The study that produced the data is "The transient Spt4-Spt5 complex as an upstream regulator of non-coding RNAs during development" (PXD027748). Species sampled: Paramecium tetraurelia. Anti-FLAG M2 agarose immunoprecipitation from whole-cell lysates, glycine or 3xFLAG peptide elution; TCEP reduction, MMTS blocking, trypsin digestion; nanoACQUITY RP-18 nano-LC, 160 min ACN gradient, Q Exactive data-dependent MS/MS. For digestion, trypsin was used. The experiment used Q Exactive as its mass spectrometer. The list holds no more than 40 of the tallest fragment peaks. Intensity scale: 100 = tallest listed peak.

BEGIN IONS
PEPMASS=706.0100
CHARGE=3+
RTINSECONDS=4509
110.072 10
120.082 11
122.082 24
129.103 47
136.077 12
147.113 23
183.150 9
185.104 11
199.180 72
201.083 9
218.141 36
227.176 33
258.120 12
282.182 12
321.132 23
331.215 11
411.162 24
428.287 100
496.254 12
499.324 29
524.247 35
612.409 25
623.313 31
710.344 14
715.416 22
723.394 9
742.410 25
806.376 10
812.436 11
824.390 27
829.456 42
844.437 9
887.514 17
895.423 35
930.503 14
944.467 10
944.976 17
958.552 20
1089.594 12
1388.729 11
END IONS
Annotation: 110.072 [H immonium] | 129.103 [y1-H2O] | 147.113 [y1] | 282.182 [int. LAP] | 411.162 [b4] | 428.287 [y4] | 496.254 [a5] | 499.324 [y5] | 524.247 [b5] | 612.409 [y6] | 623.313 [b6] | 710.344 [b7] | 715.416 [y7] | 806.376 [b8-H2O] | 812.436 [y8-NH3] | 824.390 [b8] | 829.456 [y8] | 844.437 [y17-H2O^2+] | 895.423 [b9] | 930.503 [y9]
Candidate: ADSHIVSNASCTTNCLAPLAK
P(correct): 0.99
Close rivals: none
Chemical formula: C87H146N26O31S2
Error: -0.3 ppm
Matched intensity: 58%
Bonds covered: 13 of 20
Measured neutral mass: 2115.008 Da
Residues whose order the peaks leave open: A1-H4, S10-T12, P18-A20